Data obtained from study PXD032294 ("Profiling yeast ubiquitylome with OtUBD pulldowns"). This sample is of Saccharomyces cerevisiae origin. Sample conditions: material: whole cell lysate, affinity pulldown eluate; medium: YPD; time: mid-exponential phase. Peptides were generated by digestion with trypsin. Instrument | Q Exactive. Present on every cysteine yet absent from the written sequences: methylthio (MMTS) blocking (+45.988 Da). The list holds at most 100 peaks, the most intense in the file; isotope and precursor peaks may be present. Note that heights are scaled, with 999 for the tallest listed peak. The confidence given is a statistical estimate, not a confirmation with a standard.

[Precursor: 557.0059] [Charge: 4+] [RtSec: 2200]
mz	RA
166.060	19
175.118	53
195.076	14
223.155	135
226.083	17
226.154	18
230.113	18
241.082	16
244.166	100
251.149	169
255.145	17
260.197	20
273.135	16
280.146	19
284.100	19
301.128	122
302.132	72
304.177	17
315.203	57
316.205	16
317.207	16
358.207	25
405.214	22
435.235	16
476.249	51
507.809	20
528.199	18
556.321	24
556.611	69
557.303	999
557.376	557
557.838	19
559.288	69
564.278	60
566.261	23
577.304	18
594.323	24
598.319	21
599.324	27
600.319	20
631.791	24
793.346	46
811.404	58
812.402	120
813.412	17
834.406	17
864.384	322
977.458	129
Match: KFEATQEENEQEM(ox)EKNPK, 0.90
Modified residues: oxidation on M13
Calculated mass: 2223.9954 Da
Precursor mass error: -0.4 ppm
Matched intensity: 11%
Cleavages seen: 7 of 17
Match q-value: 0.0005
Protein: Tricalbin-3 (TCB3, Q03640)
Protein's organism: Saccharomyces cerevisiae
Measured neutral mass: 2223.994 Da
Identified fragments:
  244.17 y2
  559.29 b5-H2O
  476.25 b4
  358.21 y3
  631.79 y10(2+)
  566.26 y9-NH3(2+)
  405.21 b3
  598.32 y5-NH3
  280.15 b5-H2O(2+)
  230.11 b4-NH3(2+)
  577.30 b5
  226.15 y2-H2O
  834.41 b7
Likely interfering peptide: HLANDEYPR (2+), giving y1 175.12, b2 251.15, y3 435.24, y4 564.28, y6 793.35, y7 864.38